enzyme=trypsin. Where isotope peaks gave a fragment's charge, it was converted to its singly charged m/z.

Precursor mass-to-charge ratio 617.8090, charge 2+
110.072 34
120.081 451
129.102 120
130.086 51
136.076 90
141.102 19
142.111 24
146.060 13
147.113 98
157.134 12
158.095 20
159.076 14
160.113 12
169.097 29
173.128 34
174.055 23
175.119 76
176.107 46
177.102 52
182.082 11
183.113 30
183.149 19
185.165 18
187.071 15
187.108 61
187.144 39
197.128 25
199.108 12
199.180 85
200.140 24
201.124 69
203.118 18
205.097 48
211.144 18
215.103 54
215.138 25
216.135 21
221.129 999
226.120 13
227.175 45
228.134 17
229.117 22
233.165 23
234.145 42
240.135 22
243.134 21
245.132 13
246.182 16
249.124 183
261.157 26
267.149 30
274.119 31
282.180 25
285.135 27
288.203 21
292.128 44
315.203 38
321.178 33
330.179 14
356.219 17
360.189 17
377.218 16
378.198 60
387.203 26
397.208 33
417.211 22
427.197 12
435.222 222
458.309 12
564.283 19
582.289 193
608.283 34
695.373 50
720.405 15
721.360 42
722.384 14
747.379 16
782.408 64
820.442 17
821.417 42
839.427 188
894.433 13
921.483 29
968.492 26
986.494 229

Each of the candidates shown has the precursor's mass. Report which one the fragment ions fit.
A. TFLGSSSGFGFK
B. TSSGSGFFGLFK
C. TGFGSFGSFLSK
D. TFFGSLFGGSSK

Candidate D, TFFGSLFGGSSK. The matched b and y ions number 3 for A, 1 for B, 3 for C and 11 for D.

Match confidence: firm, 99%
Peak annotations: 120.081: immonium F, 129.102: y1-H2O+, 130.086: y1-NH3+, 147.113: y1+, 173.128: int SL-CO, 177.102: int FG-CO, 183.113: int SL-H2O, 201.124: int SL, 205.097: int FG, 216.135: y2-H2O+, 221.129: a2+, 234.145: y2+, 249.124: b2+, 274.119: int FGS-H2O, 292.128: int FGS, 321.178: y3+, 360.189: y4-H2O+, 378.198: y4+, 417.211: y5-H2O+, 435.222: y5+, 564.283: y6-H2O+, 582.289: y6+, 695.373: y7+, 782.408: y8+, 821.417: y9-H2O+, 839.427: y9+, 968.492: y10-H2O+, 986.494: y10+